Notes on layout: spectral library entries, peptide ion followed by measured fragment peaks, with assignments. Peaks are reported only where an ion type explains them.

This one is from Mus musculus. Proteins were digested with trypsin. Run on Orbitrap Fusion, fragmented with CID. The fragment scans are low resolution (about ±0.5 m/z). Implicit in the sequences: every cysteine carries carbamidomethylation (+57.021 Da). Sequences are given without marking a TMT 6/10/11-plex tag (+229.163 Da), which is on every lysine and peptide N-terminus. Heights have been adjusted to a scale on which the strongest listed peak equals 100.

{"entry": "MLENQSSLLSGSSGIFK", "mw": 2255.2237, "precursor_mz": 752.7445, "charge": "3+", "mz": [867.6, 523.3, 941.2, 376.3, 801.9, 623.5, 693.6, 636.5, 811.1, 686.6, 667.0, 924.7, 1245.8, 1132.9, 730.1, 858.5, 695.5, 524.4, 694.6, 780.5, 637.5, 782.6], "intensity": [100, 75, 49, 34, 31, 24, 24, 21, 20, 17, 16, 12, 11, 11, 10, 10, 10, 8, 8, 7, 7, 6], "annotation": ["y6", "y2", "b16^2", "y1", "b14-18^2", "b9^2", "y4", "y3", "b14^2", "b11-18^2", "b10^2", "y7", "b9", "b8", "b12-18^2", "b15-18^2", "b11^2", "y2 13C", "y4 13C", "y5", "y3 13C", "b13^2"]}
Est. probability: 0.99

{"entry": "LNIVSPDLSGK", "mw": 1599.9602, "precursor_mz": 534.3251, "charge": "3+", "mz": [376.3, 584.8, 520.4, 756.5, 528.4, 433.4, 423.3, 541.4, 669.6, 466.8, 516.4, 968.8, 377.2, 439.4], "intensity": [100, 43, 35, 32, 31, 29, 24, 18, 15, 13, 11, 8, 8, 6], "annotation": ["y1", "b9^2", "y3", "b5", "precursor-18^3", "y2", "y6^2", "b8^2", "b4", "y7^2", "y8^2", "b7", "y1 13C", "b2-18"]}
Est. probability: 0.99

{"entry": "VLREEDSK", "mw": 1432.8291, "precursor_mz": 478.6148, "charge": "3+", "mz": [463.4, 486.4, 472.7, 428.8, 578.4, 376.4, 464.5, 581.5, 530.2, 442.4, 329.2, 710.5, 299.8, 553.5, 560.5, 377.2, 836.4], "intensity": [100, 66, 45, 40, 37, 25, 25, 16, 13, 13, 12, 10, 10, 9, 6, 6, 6], "annotation": ["y2", "b6^2", "precursor-18^3", "b5^2", "y3", "y1", "y2 13C", "b3-17", "b7^2", "b2", "b1", "b4-17", "b3^2", "y7^2", "y3-18", "y1 13C", "y5"]}
Est. probability: 0.99